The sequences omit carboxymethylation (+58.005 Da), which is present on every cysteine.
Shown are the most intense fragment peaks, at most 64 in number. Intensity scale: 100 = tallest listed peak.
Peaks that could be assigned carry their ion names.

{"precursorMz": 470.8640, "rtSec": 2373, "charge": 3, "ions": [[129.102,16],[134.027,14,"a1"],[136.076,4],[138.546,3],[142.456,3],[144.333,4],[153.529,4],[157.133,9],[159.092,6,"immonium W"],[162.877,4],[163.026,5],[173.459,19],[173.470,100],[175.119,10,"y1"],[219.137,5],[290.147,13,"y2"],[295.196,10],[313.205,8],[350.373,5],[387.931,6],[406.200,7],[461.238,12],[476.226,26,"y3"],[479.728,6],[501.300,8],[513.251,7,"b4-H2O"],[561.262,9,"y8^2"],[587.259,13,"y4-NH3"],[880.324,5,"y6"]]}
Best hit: CQKICDQWDR
How sure: 99%
PTMs: only the fixed ones | Chemical formula: C57H87N17O21S2 | Precursor mass error: -0.2 ppm | Explained intensity: 30% | From protein: Actinin alpha 2 (ACTN2, A0A8D1QD64) | Protein positions: 483-492 | Observed mass: 1409.570 Da | Residues whose order the peaks leave open: C1-Q2, K3-I4, C5-Q7

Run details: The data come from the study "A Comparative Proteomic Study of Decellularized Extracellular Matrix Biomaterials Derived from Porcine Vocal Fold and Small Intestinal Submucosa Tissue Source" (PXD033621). The sample originates from Sus scrofa. The sample: material: vocal fold; treatment: native (not decellularized). The protein sample was treated with trypsin for digestion. Data acquired on Orbitrap Fusion.